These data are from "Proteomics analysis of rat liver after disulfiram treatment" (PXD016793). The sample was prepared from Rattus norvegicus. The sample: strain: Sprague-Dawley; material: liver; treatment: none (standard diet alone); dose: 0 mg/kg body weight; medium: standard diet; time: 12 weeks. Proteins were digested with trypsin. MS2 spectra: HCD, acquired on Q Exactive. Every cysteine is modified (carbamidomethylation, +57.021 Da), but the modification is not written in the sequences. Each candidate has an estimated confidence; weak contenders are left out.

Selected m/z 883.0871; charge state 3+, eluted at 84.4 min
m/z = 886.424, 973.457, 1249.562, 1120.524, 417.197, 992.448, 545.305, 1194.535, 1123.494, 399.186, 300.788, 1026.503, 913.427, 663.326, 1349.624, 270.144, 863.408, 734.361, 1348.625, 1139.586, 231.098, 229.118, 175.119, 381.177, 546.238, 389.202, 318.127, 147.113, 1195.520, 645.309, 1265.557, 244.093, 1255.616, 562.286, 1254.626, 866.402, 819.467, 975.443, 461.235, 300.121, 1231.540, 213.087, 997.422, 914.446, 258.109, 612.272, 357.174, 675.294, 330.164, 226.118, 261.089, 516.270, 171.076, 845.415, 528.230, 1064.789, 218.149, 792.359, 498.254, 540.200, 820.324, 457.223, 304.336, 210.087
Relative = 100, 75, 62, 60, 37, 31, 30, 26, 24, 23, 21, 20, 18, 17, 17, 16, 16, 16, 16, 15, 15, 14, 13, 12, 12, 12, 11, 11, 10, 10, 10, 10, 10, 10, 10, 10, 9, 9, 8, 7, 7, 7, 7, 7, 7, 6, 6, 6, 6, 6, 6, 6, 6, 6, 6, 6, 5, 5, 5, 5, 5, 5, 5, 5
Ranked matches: {"KVEQGNQELLDQAAMEEATTNEAK": "99%"}
Modified residues: none
Explained intensity: 28%
Bonds covered: 15 of 23
Species: Rattus norvegicus
Observed mass: 2646.239 Da
Residues whose order the peaks leave open: K1-E8, N21-E22
Peak assignments:
147.113 y1
218.149 y2
461.235 y4
562.286 y5
663.326 y6
734.361 y7
863.408 y8
992.448 y9
1123.494 y10
1194.535 y11
1265.557 y12
913.427 b8
457.223 b8^2+
1026.503 b9
1139.586 b10
1254.626 b11
330.164 y3-17
645.309 y6-18
845.415 y8-18
975.443 y9-17
357.174 internal-VEQ